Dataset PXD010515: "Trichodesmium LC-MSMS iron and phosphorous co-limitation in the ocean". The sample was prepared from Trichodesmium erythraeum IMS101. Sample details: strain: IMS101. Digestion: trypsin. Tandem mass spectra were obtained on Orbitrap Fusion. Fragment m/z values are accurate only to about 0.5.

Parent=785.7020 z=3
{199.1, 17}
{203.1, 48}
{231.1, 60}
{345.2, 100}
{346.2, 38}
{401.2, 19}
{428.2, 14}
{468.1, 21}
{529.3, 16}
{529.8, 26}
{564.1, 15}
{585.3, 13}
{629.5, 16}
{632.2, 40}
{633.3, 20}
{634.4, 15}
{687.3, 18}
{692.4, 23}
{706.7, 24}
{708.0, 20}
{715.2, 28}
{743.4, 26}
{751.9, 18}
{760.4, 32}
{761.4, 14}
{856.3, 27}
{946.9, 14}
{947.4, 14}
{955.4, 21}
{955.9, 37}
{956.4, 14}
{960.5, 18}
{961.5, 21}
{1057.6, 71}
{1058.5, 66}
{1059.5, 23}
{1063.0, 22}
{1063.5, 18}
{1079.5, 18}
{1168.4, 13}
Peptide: TETNPTSDTSNQPSIQSSLPTK + a sodium ion in place of a proton (+21.982 Da) (site open)
ID confidence: 40%
Peaks accounted for: 203.1 is a2; 231.1 is b2; 345.2 is y3; 529.3 is y10^2+; 632.2 is y6; 633.3 is y6 M+1; 743.4 is y7-17; 760.4 is y7; 761.4 is y7 M+1; 856.3 is y16^2+; 955.9 is y18^2+; 960.5 is y9; 1057.6 is y10; 1063.0 is y20^2+